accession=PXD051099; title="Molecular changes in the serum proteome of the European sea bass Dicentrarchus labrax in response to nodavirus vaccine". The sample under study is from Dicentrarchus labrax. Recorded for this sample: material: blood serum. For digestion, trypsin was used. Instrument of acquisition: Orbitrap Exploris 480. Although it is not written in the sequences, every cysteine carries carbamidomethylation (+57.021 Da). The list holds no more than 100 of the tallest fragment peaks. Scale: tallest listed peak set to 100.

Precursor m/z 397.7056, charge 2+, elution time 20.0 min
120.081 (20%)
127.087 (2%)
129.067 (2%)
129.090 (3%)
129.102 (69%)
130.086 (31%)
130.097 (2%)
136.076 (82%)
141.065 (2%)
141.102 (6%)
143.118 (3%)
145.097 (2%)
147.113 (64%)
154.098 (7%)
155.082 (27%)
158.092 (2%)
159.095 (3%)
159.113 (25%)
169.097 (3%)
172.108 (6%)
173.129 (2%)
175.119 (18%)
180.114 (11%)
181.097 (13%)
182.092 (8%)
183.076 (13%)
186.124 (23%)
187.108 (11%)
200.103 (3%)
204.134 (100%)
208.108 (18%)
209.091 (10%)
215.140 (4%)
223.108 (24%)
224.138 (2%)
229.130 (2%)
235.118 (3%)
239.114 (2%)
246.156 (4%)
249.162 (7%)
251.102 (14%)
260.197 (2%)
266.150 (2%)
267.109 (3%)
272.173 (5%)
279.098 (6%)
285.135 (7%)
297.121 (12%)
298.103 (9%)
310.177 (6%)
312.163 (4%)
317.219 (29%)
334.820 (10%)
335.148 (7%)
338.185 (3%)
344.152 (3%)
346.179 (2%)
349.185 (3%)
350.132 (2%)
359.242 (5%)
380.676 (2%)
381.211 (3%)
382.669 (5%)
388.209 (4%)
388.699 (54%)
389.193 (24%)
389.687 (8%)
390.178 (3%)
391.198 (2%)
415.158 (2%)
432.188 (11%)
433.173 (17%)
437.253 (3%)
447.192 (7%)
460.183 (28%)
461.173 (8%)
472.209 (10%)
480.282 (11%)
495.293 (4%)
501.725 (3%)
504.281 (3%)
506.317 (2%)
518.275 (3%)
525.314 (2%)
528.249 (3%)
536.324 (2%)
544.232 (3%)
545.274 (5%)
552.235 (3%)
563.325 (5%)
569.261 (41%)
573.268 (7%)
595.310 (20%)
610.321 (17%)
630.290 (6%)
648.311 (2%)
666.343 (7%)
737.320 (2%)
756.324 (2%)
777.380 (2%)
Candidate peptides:
1. QADYIGK (confident, 99%)
Calculated mass: 793.3970 Da; Error: -0.5 ppm; Share of listed intensity explained: 57%; Source protein: Fibrinogen C-terminal domain-containing protein (fga, A0A8C4DM08); Location: 454-460; Measured neutral mass: 793.397 Da; Stretches of unproven order: none
Matched peaks: 129.102 y1-H2O, 130.086 y1-NH3, 136.076 Imm-Y, 147.113 y1, 172.108 a2, 182.092 b2-H2O, 183.076 b2-NH3, 186.124 y2-H2O, 187.108 y2-NH3, 200.103 b2, 204.134 y2, 251.102 internal-DY-CO, 279.098 internal-DY, 297.121 b3-H2O, 298.103 b3-NH3, 317.219 y3, 350.132 internal-ADY, 388.699 parent-H2O 2+, 389.193 parent-NH3 2+, 460.183 b4-H2O, 480.282 y4, 573.268 b5-H2O, 595.310 y5, 630.290 b6-H2O, 666.343 y6